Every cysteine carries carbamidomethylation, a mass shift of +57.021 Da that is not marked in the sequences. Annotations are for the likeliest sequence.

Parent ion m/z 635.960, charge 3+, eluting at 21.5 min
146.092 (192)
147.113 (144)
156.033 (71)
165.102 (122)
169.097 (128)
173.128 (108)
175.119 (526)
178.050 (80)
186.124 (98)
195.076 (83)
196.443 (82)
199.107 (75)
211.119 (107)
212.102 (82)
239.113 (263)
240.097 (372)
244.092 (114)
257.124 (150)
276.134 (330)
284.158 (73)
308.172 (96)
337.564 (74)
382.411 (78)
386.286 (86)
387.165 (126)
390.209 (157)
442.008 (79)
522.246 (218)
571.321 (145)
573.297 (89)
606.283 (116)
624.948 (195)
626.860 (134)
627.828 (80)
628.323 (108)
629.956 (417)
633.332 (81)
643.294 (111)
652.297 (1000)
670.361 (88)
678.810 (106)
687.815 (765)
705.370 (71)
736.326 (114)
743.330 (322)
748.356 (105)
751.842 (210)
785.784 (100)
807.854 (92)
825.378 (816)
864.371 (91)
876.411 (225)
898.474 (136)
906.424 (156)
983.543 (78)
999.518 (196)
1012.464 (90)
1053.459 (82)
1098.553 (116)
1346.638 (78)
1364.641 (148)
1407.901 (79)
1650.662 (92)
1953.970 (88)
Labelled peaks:
y1 175.12
y3 390.21
y5 606.28
y7 864.37
y11(2+) 652.30
y12(2+) 687.82
y13(2+) 751.84
y14(2+) 825.38
b2 257.12
y11-H2O(2+) 643.29
y12-H2O(2+) 678.81
y13-NH3(2+) 743.33
b2-H2O 239.11
b2-NH3 240.10
b3-NH3 387.17
p-H2O(3+) 629.96
internal AP 169.10
internal QF 276.13
Best hit: QQFQAPARDEESESQR
Estimated confidence: very strong, 99%
PTMs: none
Molecular formula: C77H120N26O31
Bonds covered: 8 of 15
Protein match: Protein phosphatase 1 regulatory subunit (ppp1r12c, A0A671TMA3)
Location: 466-481
Residues whose order the peaks leave open: P6-D9, S12-E13, S14-Q15

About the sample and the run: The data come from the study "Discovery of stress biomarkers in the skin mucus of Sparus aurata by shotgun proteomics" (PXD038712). In terms of species, the sample is from Sparus aurata. Sample conditions: material: skin mucus; treatment: hypoxia. Enzyme used for proteolysis: trypsin. What were the spectra measured on? Q Exactive.